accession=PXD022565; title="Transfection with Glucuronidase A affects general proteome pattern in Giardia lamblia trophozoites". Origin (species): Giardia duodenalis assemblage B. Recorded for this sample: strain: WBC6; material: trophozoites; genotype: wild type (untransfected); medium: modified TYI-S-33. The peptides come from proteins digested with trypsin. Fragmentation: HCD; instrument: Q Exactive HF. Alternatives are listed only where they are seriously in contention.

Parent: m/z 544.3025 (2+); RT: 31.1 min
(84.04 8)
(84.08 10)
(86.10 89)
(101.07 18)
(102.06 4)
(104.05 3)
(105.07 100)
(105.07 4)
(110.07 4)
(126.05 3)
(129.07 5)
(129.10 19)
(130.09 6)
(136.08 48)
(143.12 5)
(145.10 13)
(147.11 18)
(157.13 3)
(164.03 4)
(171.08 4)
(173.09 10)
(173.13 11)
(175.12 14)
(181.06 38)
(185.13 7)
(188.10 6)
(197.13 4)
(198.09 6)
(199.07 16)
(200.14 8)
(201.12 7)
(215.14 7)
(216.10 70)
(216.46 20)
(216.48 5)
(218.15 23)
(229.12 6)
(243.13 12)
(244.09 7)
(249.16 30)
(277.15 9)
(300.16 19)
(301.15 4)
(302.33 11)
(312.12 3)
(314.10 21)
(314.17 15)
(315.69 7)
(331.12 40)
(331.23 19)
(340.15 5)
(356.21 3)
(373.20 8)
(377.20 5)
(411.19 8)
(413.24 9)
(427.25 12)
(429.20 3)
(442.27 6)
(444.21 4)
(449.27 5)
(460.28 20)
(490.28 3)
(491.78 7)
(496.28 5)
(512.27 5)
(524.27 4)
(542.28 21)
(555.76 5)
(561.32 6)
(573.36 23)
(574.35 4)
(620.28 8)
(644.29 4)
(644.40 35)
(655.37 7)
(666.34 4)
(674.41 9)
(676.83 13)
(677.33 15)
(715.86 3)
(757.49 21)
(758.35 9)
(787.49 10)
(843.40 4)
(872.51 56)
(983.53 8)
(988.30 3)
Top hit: SQDLAIEIAK
ID confidence: high, 99%
PTMs: none | Explained intensity: 55% | Bond coverage: 8 of 9 | From protein: Protein 21.1 (QR46_0232, A0A132P0C5) | Organism: Giardia duodenalis
Annotated peaks:
- Imm-E-H2O, 84.04
- Imm-K-NH3, 84.08
- Imm-L/I, 86.10
- Imm-Q, 101.07
- Imm-E, 102.06
- y1-H2O+, 129.10
- y1-NH3+, 130.09
- y1+, 147.11
- internal-LA-CO, 157.13
- internal-LA, 185.13
- a2+, 188.10
- b2-H2O+, 198.09
- b2-NH3+, 199.07
- y2-H2O+, 200.14
- y2-NH3+, 201.12
- internal-IE-CO, 215.14
- b2+, 216.10
- y2+, 218.15
- internal-DL, 229.12
- internal-IE, 243.13
- internal-QD, 244.09
- internal-DLA, 300.16
- b3-NH3+, 314.10
- internal-AIE, 314.17
- b3+, 331.12
- y3+, 331.23
- internal-DLAI, 413.24
- internal-LAIE, 427.25
- y4-H2O+, 442.27
- b4+, 444.21
- y4+, 460.28
- y9-H2O++, 491.78
- y5+, 573.36
- y6+, 644.40
- y7+, 757.49
- y8+, 872.51